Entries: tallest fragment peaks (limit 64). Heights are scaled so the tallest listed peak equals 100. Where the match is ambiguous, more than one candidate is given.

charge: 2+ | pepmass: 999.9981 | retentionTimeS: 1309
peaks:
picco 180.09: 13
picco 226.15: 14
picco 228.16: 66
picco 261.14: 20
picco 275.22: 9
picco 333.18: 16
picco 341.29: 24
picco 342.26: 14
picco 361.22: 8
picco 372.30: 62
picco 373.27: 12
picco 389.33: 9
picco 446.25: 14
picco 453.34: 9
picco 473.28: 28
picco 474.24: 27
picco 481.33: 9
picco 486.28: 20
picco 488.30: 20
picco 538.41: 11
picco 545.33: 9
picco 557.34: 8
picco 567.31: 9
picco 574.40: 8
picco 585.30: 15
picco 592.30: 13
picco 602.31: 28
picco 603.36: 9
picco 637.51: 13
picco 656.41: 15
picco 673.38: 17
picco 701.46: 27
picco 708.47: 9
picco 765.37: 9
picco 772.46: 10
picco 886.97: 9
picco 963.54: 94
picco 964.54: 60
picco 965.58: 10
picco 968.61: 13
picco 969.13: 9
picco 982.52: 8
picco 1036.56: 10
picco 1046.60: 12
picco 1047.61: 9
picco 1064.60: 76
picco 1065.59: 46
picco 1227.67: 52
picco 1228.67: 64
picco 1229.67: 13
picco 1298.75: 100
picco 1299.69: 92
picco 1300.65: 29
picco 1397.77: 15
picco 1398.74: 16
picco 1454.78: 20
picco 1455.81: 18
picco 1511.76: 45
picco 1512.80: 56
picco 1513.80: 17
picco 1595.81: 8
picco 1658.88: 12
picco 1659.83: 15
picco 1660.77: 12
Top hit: VQLM(ox)GGVAYTPTYETPQK
Confidence: secure, 99%
Other candidates: nothing close
PTMs: oxidation on M4
Molecular formula: C89H139N21O29S
Calculated monoisotopic mass: 1997.9768 Da
Precursor mass error: +2.4 ppm
Backbone bonds with an ion: 12 of 17
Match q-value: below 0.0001
Source protein: PEFG-CTERM sorting domain-containing protein (Nmar_0343, A9A455)
Identified fragments: y11+ (1298.75), y8+ (963.54), y11+ isotope (1299.69), y9+ (1064.60), b2+ (228.16), y3+ (372.30), y8+ isotope (964.54), y10+ (1227.67), y9+ isotope (1065.59), y14+ (1511.76), y4+ (473.28), b6+ or y5+ (602.31), b7+ (701.46), b3+ (341.29), y13+ (1454.78), b4+ (488.30), y13+ isotope (1455.81), a7+ (673.38), y12+ or b13+ (1397.77), y15+ isotope (1659.83), b6-NH3+ (585.30), y15+ (1658.88), y9-H2O+ (1046.60), y3+ isotope (373.27), b8+ (772.46), b10+ (1036.56), y2+ (275.22), b5+ (545.33), y9-H2O+ isotope (1047.61), y6+ (765.37), a6+ (574.40)

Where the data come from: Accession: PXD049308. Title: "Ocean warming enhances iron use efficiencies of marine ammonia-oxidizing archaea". The origin of the sample is Nitrosopumilus maritimus SCM1. Sample conditions: strain: SCM1; material: whole cells; medium: trace metal clean medium with 1 mM ammonia. Digestion of the proteins employed trypsin. Measured on Orbitrap Fusion. The fragment scans are low resolution (about ±0.5 m/z).